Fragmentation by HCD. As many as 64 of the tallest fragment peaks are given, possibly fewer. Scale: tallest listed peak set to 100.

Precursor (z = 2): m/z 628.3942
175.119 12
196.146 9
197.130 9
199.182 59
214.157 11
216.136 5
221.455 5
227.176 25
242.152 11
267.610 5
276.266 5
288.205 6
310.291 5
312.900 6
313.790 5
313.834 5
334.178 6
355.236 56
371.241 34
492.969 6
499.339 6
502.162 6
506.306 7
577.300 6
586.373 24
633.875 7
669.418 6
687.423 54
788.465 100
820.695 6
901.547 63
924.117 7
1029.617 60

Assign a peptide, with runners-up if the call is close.
LIQITTSKPVR - secure

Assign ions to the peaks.
175.12 -> y1, 197.13 -> PV internal, 199.18 -> a2, 214.16 -> IQ-CO internal, 216.14 -> SK internal, 227.18 -> b2, 242.15 -> IQ internal, 355.24 -> b3, 371.24 -> y3, 499.34 -> y4, 506.31 -> y9-H2O²⁺, 586.37 -> y5, 687.42 -> y6, 788.47 -> y7, 901.55 -> y8, 1029.62 -> y9

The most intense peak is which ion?
Ion: y7. m/z: 788.465. Corresponds to the last 7 residues (TTSKPVR), charge 1+.